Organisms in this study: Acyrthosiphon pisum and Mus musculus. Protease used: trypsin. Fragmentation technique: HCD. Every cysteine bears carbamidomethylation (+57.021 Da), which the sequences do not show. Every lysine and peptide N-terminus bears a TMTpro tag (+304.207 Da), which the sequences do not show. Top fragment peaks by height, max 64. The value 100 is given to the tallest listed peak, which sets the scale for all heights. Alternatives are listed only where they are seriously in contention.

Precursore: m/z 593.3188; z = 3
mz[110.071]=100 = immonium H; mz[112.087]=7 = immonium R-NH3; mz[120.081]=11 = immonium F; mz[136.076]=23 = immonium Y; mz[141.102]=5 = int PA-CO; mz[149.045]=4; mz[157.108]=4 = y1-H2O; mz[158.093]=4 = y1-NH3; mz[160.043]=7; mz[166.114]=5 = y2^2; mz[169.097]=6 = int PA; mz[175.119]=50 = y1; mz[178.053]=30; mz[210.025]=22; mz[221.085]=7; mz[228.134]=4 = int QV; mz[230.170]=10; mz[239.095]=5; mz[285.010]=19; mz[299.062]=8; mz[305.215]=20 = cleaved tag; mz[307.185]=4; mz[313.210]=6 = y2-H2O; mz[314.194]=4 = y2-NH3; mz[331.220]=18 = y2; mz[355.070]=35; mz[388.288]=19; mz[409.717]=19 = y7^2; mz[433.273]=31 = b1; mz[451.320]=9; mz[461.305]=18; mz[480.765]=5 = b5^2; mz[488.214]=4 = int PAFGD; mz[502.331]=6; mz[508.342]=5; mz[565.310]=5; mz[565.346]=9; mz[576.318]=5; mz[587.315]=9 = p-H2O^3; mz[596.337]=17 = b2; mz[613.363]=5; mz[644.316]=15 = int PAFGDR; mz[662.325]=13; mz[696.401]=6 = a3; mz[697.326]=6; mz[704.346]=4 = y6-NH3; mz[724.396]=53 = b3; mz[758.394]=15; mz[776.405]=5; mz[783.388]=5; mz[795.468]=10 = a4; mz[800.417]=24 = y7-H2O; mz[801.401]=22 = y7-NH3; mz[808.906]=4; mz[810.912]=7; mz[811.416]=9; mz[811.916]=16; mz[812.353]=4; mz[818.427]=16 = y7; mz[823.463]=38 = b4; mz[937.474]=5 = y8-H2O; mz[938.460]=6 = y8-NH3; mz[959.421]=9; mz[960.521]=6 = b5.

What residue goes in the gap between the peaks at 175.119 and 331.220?
A difference of 156.101 is observed; it matches arginine (R), residue mass 156.101.

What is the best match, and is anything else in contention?
QYQVHPAFGDRR
Reliability: 99%

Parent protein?
Proline dehydrogenase 1, mitochondrial (Prodh, Q9WU79, Mus musculus), residues 179 to 190.

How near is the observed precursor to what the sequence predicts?
By calculation the m/z is 593.3188, which means an error of +0.1 ppm.

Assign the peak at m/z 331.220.
The peak at m/z 331.220 is the ion y2, which here means the last 2 residues (RR), charge 1+.